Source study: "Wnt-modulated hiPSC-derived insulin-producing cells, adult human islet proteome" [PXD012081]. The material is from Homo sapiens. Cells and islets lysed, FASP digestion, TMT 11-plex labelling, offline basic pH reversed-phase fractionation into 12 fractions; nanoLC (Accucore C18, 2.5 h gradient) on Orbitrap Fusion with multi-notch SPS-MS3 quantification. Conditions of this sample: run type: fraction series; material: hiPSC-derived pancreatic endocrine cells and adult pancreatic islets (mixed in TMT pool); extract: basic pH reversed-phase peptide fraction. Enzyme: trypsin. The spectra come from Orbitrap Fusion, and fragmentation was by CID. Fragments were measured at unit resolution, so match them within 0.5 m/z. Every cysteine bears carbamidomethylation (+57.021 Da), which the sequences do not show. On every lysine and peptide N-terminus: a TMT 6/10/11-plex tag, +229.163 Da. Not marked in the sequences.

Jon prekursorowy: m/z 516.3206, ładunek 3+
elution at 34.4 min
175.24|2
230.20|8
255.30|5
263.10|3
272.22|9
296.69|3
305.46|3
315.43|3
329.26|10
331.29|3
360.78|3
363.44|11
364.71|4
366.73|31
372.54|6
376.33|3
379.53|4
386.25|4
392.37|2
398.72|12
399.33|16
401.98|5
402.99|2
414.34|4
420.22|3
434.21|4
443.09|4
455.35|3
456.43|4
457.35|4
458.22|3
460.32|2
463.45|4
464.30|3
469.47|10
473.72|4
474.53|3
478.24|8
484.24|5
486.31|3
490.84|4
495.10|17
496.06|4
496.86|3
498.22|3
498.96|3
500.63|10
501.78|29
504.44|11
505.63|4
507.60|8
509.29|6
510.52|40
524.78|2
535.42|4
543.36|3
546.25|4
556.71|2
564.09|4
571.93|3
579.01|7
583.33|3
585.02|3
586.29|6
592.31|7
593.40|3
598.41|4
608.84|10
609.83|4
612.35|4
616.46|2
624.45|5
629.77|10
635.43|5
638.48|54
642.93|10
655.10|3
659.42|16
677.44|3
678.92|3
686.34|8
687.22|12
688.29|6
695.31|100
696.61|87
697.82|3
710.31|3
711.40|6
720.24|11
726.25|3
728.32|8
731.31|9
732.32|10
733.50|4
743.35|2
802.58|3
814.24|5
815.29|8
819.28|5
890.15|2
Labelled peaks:
272.22	y2
728.32	y4
608.84	y8++
331.29	b1
592.31	b3
720.24	b4
638.48	b7++
687.22	b8++
510.52	precursor-H2O+++
593.40	b3 iso1
ID: TFNQVVKPR
Reliability: almost certain
Runners-up: -
Calculated mass: 1545.9397 Da
Mass error: +0.2 ppm
Cleavages seen: 6 of 8
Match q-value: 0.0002
Source protein: G-patch domain and KOW motifs-containing protein (GPKOW, Q92917)
Taxon: Homo sapiens